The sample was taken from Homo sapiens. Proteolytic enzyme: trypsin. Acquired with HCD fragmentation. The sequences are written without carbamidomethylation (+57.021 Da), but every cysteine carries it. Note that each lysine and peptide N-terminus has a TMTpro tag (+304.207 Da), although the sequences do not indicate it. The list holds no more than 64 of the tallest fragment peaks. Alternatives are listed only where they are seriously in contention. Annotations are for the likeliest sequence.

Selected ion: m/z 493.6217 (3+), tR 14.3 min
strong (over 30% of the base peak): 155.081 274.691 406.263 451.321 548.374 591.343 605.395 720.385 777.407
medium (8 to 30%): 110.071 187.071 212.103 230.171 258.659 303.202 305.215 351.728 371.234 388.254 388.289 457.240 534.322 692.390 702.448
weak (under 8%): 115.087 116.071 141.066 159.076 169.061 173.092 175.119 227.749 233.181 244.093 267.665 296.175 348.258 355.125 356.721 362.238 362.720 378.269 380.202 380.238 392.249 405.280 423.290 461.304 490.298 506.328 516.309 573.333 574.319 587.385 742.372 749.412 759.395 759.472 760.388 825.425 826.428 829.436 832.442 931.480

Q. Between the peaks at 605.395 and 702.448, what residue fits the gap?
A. Gap of 97.053 observed, consistent with residue mass 97.053 for proline (P).

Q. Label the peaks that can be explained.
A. 451.321 -> y1+, 548.374 -> y2+, 274.691 -> y2++, 605.395 -> y3+, 303.202 -> y3++, 702.448 -> y4+, 351.728 -> y4++, 759.472 -> y5+, 380.238 -> y5++, 406.263 -> b1+, 534.322 -> b2+, 591.343 -> b3+, 720.385 -> b4+, 777.407 -> b5+, 931.480 -> b7+, 587.385 -> y3-H2O+, 516.309 -> b2-H2O+, 573.333 -> b3-H2O+, 574.319 -> b3-NH3+, 759.395 -> b5-H2O+, 760.388 -> b5-NH3+, 378.269 -> a1+, 506.328 -> a2+, 692.390 -> a4+, 749.412 -> a5+, 155.081 -> GP internal, 159.076 -> GE-CO internal, 169.061 -> GE-H2O internal, 187.071 -> GE internal, 212.103 -> GPG internal, 244.093 -> GEG internal, 305.215 -> cleaved tag

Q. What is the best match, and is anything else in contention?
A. TQGEGPGPK
Match confidence: 0.99
Alternative assignments: none